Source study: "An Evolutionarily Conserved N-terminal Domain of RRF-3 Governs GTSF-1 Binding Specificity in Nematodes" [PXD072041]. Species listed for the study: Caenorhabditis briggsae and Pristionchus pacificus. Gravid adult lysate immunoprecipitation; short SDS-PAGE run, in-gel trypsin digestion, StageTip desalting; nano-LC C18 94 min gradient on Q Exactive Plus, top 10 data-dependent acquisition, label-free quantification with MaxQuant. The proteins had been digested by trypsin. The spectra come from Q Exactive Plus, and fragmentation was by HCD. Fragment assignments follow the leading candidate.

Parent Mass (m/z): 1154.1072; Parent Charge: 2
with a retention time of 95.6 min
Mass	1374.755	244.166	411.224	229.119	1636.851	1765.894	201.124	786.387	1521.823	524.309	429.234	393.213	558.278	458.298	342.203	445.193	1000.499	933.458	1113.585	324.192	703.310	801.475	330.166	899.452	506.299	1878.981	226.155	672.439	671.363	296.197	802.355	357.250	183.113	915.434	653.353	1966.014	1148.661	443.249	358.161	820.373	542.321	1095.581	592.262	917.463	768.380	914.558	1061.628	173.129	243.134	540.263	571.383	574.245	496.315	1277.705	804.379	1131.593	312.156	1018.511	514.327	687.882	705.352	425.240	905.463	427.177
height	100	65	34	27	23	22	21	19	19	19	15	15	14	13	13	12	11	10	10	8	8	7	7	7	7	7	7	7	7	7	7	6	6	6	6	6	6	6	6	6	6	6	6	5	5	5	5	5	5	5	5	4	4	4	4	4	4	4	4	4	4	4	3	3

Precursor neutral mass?
From (m/z − 1.00728) × 2 we get 2306.200 Da.

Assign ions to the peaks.
y2+ 244.166, y3+ 357.250, y4+ 458.298, y5+ 571.383, y7+ 801.475, y8+ 914.558, y9+ 1061.628, y10+ 1148.661, y11+ 1277.705, y12+ 1374.755, y12++ 687.882, y13+ 1521.823, y14+ 1636.851, y15+ 1765.894, y16+ 1878.981, y17+ 1966.014, b2+ 229.119, b3+ 342.203, b4+ 429.234, b5+ 542.321, b6+ 671.363, b7+ 786.387, b8+ 933.458, y2-H2O+ 226.155, b3-H2O+ 324.192, b4-H2O+ 411.224, b5-H2O+ 524.309, b6-H2O+ 653.353, b7-H2O+ 768.380, a2+ 201.124, a5+ 514.327, a8+ 905.463, internal LE 243.134, internal SLE-H2O 312.156, internal SLE 330.166, internal LED 358.161, internal LSLE 443.249, internal SLED 445.193

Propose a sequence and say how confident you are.
1. EVLSLEDFPESFIETITIPK [99%]

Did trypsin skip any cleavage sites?
Zero missed sites.

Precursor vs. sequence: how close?
The deviation from the calculated m/z of 1154.1039 is +2.8 ppm.

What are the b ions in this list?
b2, b3, b4, b5, b6, b7 and b8.

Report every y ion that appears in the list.
y2, y3, y4, y5, y7, y8, y9, y10, y11, y12, y13, y14, y15, y16 and y17.